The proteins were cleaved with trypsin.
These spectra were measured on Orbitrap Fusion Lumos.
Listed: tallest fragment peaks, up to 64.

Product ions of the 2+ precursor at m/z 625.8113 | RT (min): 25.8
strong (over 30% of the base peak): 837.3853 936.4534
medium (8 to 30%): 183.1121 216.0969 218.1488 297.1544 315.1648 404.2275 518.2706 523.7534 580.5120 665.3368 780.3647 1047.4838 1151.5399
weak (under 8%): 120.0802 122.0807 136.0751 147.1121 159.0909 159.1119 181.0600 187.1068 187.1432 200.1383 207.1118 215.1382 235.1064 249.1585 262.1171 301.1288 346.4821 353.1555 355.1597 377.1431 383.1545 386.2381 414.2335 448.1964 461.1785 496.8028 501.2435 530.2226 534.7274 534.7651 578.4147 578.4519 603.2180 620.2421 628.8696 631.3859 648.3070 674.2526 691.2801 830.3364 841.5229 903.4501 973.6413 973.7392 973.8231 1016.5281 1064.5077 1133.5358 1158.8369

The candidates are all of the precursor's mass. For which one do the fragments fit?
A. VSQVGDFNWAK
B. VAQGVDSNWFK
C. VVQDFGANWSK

Answer: A, VSQVGDFNWAK. Per candidate, the matched b and y ions number 13 for A, 2 for B and 2 for C.

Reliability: 99%
Peak identities: imm(F) 120.0802 | y1+ 147.1121 | imm(W) 159.0909 | a2+ 159.1119 | b2+ 187.1068 | y2-H2O+ 200.1383 | internal-SQ 216.0969 | y2+ 218.1488 | internal-FN 262.1171 | b3-H2O+ 297.1544 | internal-NW 301.1288 | b3+ 315.1648 | internal-DFN 377.1431 | a4+ 386.2381 | y3+ 404.2275 | b4+ 414.2335 | internal-FNW 448.1964 | y4-NH3+ 501.2435 | y4+ 518.2706 | y9-H2O++ 523.7534 | y5-NH3+ 648.3070 | y5+ 665.3368 | y6+ 780.3647 | y7+ 837.3853 | y8+ 936.4534 | y9-NH3+ 1047.4838 | y9+ 1064.5077 | y10-H2O+ 1133.5358 | y10+ 1151.5399